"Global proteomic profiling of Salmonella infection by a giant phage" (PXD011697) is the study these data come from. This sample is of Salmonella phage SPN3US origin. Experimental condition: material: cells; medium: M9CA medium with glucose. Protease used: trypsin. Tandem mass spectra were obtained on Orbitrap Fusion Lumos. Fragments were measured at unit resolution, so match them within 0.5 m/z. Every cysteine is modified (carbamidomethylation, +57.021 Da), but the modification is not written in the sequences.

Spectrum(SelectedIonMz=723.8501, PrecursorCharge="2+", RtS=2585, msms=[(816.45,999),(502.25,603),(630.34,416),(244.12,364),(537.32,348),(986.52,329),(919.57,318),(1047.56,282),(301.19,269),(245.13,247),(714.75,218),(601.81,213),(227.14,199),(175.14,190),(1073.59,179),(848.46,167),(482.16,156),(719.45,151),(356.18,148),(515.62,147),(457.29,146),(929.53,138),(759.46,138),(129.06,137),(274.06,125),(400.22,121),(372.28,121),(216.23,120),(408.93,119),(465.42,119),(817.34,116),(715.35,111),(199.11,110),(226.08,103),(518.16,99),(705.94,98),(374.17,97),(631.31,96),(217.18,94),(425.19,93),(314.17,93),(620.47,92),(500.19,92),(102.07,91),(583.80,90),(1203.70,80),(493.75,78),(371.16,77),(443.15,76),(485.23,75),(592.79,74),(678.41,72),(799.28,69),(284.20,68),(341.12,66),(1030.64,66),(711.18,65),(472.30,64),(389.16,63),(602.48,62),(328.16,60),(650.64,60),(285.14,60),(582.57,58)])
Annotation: 175.14 is y1 +R | 274.06 is y2 +V | 502.25 is y4 +PM | 630.34 is y5 +K | 759.46 is y6 +E | 816.45 is y7 +G | 408.93 is y7^2 | 929.53 is y8 +I | 465.42 is y8^2 | 986.52 is y9 +G | 493.75 is y9^2 | 1073.59 is y10 +S | 537.32 is y10^2 | 601.81 is y11^2 +E | 245.13 is b2 +ED | 374.17 is b3 +E | 518.16 is b5 +SG | 631.31 is b6 +I | 817.34 is b8 +GE | 485.23 is y4-NH3 | 592.79 is y11-H2O^2 | 227.14 is b2-H2O | 356.18 is b3-H2O | 443.15 is b4-H2O | 500.19 is b5-H2O | 799.28 is b8-H2O | 102.07 is a1 | 714.75 is prec-H2O^2
Top hit: EDESGIGEKPMVR
Probability: 99%
Mods: none; Theoretical neutral mass: 1445.6820 Da; Matched intensity: 57%; Cleavages seen: 10 of 12; Residues whose order the peaks leave open: E1-D2, P10-M11